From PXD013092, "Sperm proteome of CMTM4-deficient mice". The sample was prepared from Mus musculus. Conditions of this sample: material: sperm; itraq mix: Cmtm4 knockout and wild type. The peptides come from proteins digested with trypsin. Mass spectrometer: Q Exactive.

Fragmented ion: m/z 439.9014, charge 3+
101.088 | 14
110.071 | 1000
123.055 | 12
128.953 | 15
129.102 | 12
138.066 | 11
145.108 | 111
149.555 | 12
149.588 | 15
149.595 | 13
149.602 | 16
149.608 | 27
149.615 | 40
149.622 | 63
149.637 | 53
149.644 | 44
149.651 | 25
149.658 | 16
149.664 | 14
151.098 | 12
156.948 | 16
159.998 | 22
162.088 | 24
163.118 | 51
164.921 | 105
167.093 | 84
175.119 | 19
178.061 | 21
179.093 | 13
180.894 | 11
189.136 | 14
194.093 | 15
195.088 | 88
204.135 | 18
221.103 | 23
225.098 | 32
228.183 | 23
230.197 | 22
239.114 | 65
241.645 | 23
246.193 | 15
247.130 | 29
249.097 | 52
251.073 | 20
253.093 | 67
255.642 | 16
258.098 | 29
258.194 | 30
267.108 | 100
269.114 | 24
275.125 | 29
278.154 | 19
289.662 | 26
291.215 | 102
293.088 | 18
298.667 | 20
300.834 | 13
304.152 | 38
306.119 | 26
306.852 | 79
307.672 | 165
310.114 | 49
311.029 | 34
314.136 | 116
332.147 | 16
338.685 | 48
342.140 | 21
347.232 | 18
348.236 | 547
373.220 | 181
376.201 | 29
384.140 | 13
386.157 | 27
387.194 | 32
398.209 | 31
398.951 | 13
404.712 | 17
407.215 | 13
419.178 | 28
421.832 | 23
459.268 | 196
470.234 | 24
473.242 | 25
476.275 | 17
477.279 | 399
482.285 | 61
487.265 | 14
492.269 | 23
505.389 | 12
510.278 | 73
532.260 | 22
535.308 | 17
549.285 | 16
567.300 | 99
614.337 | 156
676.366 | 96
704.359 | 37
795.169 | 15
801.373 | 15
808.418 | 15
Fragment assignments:
  291.215 y1 +K[+144.1021]
  348.236 y2 +G
  477.279 y3 +E
  614.337 y4 +H
  307.672 y4(2+)
  376.201 y5(2+) +H
  808.418 y6 +G
  404.712 y6(2+)
  473.242 y7(2+) +H
  258.194 b1 +[+144.1021]-I
  373.220 b2 +D
  510.278 b3 +H
  255.642 b3(2+)
  567.300 b4 +G
  704.359 b5 +H
  459.268 y3-H2O
  298.667 y4-H2O(2+)
  492.269 b3-H2O
  549.285 b4-H2O
  230.197 a1
  482.285 a3
  676.366 a5
  167.093 int. HG-CO
  195.088 int. HG
  225.098 int. DH-CO
  239.114 int. HE-CO
  247.130 int. HH-CO
  249.097 int. HE-H2O
  253.093 int. DH
  267.108 int. HE
  275.125 int. HH
  310.114 int. DHG
  332.147 int. HGH
  110.071 imm H
  145.108 cleaved tag
Likeliest peptide: [+144.1021]-IDHGHHEGK[+144.1021], very strong
Molecular formula: C51[13C]6H88N18[15N]2O16 | Error: -0.4 ppm | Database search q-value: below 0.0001